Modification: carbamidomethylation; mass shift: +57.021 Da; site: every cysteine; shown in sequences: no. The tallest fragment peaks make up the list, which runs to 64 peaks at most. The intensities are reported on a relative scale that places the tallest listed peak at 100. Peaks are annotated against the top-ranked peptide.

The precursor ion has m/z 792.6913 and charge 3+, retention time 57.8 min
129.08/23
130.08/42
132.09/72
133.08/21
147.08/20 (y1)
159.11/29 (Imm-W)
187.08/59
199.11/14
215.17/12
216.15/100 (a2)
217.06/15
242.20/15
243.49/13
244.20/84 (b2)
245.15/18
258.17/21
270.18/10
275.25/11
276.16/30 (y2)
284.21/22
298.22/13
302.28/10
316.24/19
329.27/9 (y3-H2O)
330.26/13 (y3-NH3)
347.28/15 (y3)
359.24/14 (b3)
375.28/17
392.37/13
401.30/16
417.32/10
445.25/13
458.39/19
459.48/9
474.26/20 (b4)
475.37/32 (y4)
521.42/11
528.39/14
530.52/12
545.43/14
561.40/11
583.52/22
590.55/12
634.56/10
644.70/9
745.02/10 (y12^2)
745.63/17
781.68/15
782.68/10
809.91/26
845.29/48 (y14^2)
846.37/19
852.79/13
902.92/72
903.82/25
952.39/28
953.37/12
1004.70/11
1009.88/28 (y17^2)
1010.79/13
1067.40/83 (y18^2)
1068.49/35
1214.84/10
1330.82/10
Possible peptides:
  GWDDVDAEIEEIREEDQAEK - 99%
Molecular formula: C99H150N26O42 | Monoisotopic mass: 2375.0401 Da | Precursor mass error: +5.0 ppm | Share of listed intensity explained: 36% | Bond coverage: 9 of 19

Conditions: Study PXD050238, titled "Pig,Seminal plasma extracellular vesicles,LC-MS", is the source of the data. Organism(s): Sus scrofa domesticus. Experimental condition: strain: Yorkshire; material: seminal plasma extracellular vesicles; extract: ultracentrifugation-isolated vesicles, urea lysis, FASP trypsin digest. Protein cleavage by trypsin. Instrument: Orbitrap Fusion; fragmentation: HCD. Fragments were measured at unit resolution, so match them within 0.5 m/z.